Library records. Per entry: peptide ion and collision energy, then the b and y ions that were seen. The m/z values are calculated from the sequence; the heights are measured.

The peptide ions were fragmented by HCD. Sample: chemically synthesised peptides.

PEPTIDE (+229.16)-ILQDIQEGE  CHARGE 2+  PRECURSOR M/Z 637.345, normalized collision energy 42
148.060:14 (y1)
205.082:11 (y2)
343.254:29 (b1)
456.338:24 (b2)
584.397:14 (b3)
699.424:100 (b4)
812.508:8 (b5)
940.567:3 (b6)

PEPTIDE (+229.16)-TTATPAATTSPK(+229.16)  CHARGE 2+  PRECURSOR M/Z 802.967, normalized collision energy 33
331.218:25 (b1)
376.276:7 (y1)
432.266:17 (b2)
473.328:88 (y2)
501.295:4 (y8 2+)
503.303:36 (b3)
560.361:28 (y3)
604.350:100 (b4)
661.408:14 (y4)
762.456:21 (y5)
772.440:18 (b6)
833.493:15 (y6)
843.477:17 (b7)
904.530:6 (y7)
944.525:10 (b8)
1001.583:89 (y8)
1045.573:8 (b9)
1102.631:18 (y9)
1132.605:22 (b10)
1173.668:8 (y10)
1274.715:8 (y11)

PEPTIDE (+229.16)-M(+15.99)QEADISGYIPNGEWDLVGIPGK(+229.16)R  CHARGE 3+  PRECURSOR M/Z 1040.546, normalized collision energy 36
175.119:27 (y1)
343.729:38 (y4 2+)
377.206:11 (b1)
400.271:7 (y5 2+)
428.782:11 (y6 2+)
478.316:11 (y7 2+)
505.264:5 (b2)
534.858:67 (y8 2+)
589.398:5 (y3)
634.307:13 (b3)
685.411:16 (y10 2+)
686.451:100 (y4)
705.344:13 (b4)
778.443:7 (y12 2+)
799.535:7 (y5)
820.371:53 (b5)
856.557:75 (y6)
883.991:93 (y14 2+)
933.455:16 (b6)
940.533:11 (y15 2+)
955.625:29 (y7)
1020.487:16 (b7)
1068.709:38 (y8)
1077.508:47 (b8)
1094.092:5 (y18 2+)
1150.634:11 (y19 2+)
1183.736:29 (y9)
1240.572:45 (b9)
1353.656:27 (b10)
1369.815:20 (y10)
1555.879:7 (y12)
1766.975:38 (y14)

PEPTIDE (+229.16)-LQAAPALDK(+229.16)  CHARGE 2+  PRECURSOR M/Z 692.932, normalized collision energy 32
343.254:49 (b1)
376.276:92 (y1)
386.742:2 (y5 2+)
471.313:43 (b2)
491.303:14 (y2)
542.350:50 (b3)
604.387:9 (y3)
613.387:97 (b4)
675.424:6 (y4)
710.440:2 (b5)
772.477:100 (y5)
781.477:8 (b6)
843.514:23 (y6)
894.561:7 (b7)
914.551:19 (y7)
1009.588:33 (b8)
1042.609:19 (y8)

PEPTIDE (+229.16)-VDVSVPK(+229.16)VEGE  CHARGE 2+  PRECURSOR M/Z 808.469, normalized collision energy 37
329.239:14 (b1)
444.266:56 (b2)
543.334:19 (b3)
592.376:22 (b7 2+)
630.366:48 (b4)
641.910:16 (b8 2+)
706.432:24 (b9 2+)
729.434:40 (b5)
734.942:5 (b10 2+)
790.451:6 (y5)
826.487:2 (b6)
887.504:100 (y6)
986.572:9 (y7)
1073.604:14 (y8)
1172.672:13 (y9)
1287.699:13 (y10)

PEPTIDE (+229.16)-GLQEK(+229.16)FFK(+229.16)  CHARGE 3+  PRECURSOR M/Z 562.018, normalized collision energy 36
287.192:49 (b1)
376.276:92 (y1)
400.276:51 (b2)
507.821:61 (b5 2+)
514.339:100 (y4 2+)
523.344:71 (y2)
528.334:45 (b3)
578.860:35 (y5 2+)
581.355:53 (b6 2+)
642.889:60 (y6 2+)
654.889:46 (b7 2+)
657.377:68 (b4)
670.413:77 (y3)
699.431:36 (y7 2+)
1014.635:3 (b5)
1027.670:8 (y4)
1156.713:7 (y5)
1161.703:4 (b6)

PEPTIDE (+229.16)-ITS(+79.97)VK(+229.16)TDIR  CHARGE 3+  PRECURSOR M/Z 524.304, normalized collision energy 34
175.119:12 (y1)
288.203:100 (y2)
343.254:4 (b1)
444.302:1 (b2)
480.806:5 (y6 2+)
534.317:2 (b5 2+)
642.354:21 (b7 2+)

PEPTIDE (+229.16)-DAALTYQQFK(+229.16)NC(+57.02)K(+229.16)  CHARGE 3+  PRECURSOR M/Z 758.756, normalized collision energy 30
345.197:100 (b1)
376.276:43 (y1)
416.234:52 (b2)
487.271:90 (b3)
504.307:25 (y4 2+)
536.306:30 (y2)
577.841:37 (y5 2+)
600.355:67 (b4)
641.871:33 (y6 2+)
650.349:61 (y3)
701.403:68 (b5)
705.900:31 (y7 2+)
787.432:28 (y8 2+)
812.959:35 (b10 2+)
837.956:39 (y9 2+)
864.466:23 (b6)
869.980:22 (b11 2+)
894.498:25 (y10 2+)
930.016:23 (y11 2+)
949.995:5 (b12 2+)
965.535:34 (y12 2+)
992.525:23 (b7)
1007.607:18 (y4)
1120.584:13 (b8)
1154.676:18 (y5)
1267.652:9 (b9)
1282.734:10 (y6)
1410.793:5 (y7)
1674.904:4 (y9)

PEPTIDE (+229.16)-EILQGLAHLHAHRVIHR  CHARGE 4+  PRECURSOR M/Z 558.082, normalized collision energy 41
175.119:59 (y1)
312.178:8 (y2)
340.719:1 (y5 2+)
359.213:100 (b1)
409.249:2 (y6 2+)
425.262:5 (y3)
425.915:1 (y10 3+)
444.767:4 (y7 2+)
472.297:91 (b2)
513.297:11 (y8 2+)
524.330:9 (y4)
569.839:8 (y9 2+)
585.381:46 (b3)
638.368:3 (y10 2+)
673.887:3 (y11 2+)
713.440:19 (b4)
758.940:3 (y13 2+)
770.461:28 (b5)
883.545:7 (b6)
954.582:4 (b7)
1025.586:1 (y8)

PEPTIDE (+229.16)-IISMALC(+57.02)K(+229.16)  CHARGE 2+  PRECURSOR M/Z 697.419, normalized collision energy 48
343.254:100 (b1)
376.276:30 (y1)
456.338:33 (b2)
536.306:27 (y2)
543.370:42 (b3)
649.390:10 (y3)
674.411:19 (b4)
720.428:7 (y4)
745.448:14 (b5)
851.468:2 (y5)
858.532:3 (b6)
938.500:4 (y6)
1051.584:2 (y7)

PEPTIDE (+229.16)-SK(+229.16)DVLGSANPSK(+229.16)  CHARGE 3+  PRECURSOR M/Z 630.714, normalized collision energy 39
280.684:16 (y3 2+)
317.202:3 (b1)
337.734:2 (b2 2+)
376.276:27 (y1)
395.247:100 (b3 2+)
444.781:27 (b4 2+)
463.308:23 (y2)
501.323:23 (b5 2+)
529.834:23 (b6 2+)
560.361:71 (y3)
573.350:36 (b7 2+)
608.869:18 (b8 2+)
665.890:31 (b9 2+)
674.403:16 (y4)
714.417:1 (b10 2+)
745.441:5 (y5)
787.469:1 (y11 2+)
789.487:11 (b3)
832.473:4 (y6)
888.555:5 (b4)
889.494:9 (y7)
1001.640:3 (b5)
1002.578:4 (y8)
1058.661:3 (b6)
1101.646:4 (y9)
1145.693:3 (b7)
1216.730:2 (b8)
1330.773:3 (b9)

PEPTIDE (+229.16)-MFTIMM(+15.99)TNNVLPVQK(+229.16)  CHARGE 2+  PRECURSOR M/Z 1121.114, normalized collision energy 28
361.211:10 (b1)
376.276:20 (y1)
504.334:15 (y2)
508.279:11 (b2)
603.403:2 (y3)
609.327:14 (b3)
700.456:100 (y4)
722.411:20 (b4)
813.540:24 (y5)
853.451:13 (b5)
912.608:6 (y6)
1000.487:5 (b6)
1026.651:4 (y7)
1101.534:4 (b7)
1140.694:5 (y8)
1215.577:2 (b8)
1241.741:6 (y9)
1329.620:2 (b9)
1388.777:1 (y10)
1428.689:6 (b10)
1519.817:3 (y11)
1541.773:9 (b11)

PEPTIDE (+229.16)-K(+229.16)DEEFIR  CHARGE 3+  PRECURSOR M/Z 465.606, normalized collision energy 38
175.119:100 (y1)
288.203:12 (y2)
294.218:5 (b1 2+)
351.731:35 (b2 2+)
416.252:21 (b3 2+)
435.271:14 (y3)
480.774:81 (b4 2+)
554.308:43 (b5 2+)
564.314:12 (y4)
693.357:23 (y5)
808.384:7 (y6)
960.540:2 (b4)